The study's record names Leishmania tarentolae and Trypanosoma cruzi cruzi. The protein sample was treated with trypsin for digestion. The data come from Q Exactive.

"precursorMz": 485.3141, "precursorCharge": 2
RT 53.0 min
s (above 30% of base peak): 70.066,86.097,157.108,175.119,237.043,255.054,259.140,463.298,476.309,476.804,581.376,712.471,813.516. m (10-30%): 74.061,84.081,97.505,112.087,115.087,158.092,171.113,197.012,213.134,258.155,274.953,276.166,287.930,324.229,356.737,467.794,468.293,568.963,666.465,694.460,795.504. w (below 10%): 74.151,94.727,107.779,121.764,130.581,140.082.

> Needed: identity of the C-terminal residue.
Arginine (R)

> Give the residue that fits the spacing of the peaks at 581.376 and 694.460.
The peaks are 113.084 apart, matching leucine or isoleucine (L/I) with residue mass 113.084.

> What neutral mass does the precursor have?
By the relation M = (m/z − 1.00728) × 2, M is 968.614 Da.

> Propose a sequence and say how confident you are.
RTPLIITR
How sure: confident, 99%

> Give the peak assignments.
y_1+ (175.12); y_2+ (276.17); y_6+ (712.47); y_6++ (356.74); y_7+ (813.52); b_2+ (258.16); b_4+ (468.29); b_5+ (581.38); b_6+ (694.46); b_7+ (795.50); y_1-H2O+ (157.11); y_1-NH3+ (158.09); y_2-NH3+ (259.14); a_6+ (666.47); precursor-H2O++ (476.31); precursor-NH3++ (476.80); int PLI (324.23); imm(P) (70.07); imm(T) (74.06); imm(L/I) (86.10); imm(R-NH3) (112.09)

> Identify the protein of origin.
Putative guide RNA associated protein, GAP1 (C4B63_9g321, A0A2V2VT85, Trypanosoma cruzi), residues 416 to 423 (shared; other genes: 3).

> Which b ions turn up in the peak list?
b2, b4, b5, b6 and b7.

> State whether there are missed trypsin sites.
1 left uncut: after R1.